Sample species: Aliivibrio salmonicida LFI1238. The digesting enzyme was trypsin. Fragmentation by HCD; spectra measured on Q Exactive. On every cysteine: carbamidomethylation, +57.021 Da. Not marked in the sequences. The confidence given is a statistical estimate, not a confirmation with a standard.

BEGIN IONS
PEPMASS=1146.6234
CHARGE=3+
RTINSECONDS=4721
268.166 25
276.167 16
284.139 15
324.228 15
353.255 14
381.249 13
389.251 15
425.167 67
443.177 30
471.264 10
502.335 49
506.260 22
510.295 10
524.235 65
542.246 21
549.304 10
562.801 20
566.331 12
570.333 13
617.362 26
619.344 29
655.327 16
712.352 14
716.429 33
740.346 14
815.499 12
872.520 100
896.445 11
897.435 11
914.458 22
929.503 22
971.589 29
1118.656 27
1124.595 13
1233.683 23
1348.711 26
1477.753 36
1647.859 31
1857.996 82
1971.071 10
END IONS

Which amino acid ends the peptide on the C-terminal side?
Arginine, R.

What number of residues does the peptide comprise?
Residues: 32.

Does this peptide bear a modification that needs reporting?
The answer is no.

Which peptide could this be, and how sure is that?
QTETVLGANPLIMVLPIGIEDDFVGVVDLLTR (secure)

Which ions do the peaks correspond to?
  268.166 internal PIG
  276.167 y2
  324.228 internal PLI
  381.249 internal LPIG
  389.251 y3
  443.177 b4-NH3
  502.335 y4
  510.295 internal PIGIE
  542.246 b5-NH3
  617.362 y5
  655.327 b6-NH3
  712.352 b7-NH3
  716.429 y6
  815.499 y7
  872.520 y8
  896.445 b9-H2O
  897.435 b9-NH3
  914.458 b9
  929.503 y17++
  971.589 y9
  1118.656 y10
  1124.595 b11
  1233.683 y11
  1348.711 y12
  1477.753 y13
  1647.859 y15
  1857.996 y17
  1971.071 y18

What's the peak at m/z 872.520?
The ion y8 accounts for m/z 872.520: the last 8 residues (GVVDLLTR), charge 1+.

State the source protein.
Elongation factor G (fusA, B6ENH1), residues 147 to 178.

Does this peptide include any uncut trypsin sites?
No missed cleavages.

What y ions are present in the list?
y2, y3, y4, y5, y6, y7, y8, y9, y10, y11, y12, y13, y15, y17 and y18.